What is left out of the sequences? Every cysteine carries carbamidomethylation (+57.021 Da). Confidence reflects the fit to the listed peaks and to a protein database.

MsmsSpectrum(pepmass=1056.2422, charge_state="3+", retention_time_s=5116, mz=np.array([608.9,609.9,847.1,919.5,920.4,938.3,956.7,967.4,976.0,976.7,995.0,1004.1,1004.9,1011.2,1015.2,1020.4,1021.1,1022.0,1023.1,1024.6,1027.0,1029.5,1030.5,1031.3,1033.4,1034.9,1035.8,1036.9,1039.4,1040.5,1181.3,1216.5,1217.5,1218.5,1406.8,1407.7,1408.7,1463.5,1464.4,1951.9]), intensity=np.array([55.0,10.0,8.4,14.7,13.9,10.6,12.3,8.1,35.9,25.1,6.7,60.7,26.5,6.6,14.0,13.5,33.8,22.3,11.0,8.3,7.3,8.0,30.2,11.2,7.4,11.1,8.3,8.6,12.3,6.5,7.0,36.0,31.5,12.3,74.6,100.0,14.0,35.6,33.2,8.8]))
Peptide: unknown
Measured neutral mass: 3165.705 Da

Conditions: Experimental condition: material: liver. Cleavage enzyme: trypsin. Fragmented by CID. Fragments were measured at unit resolution, so match them within 0.5 m/z.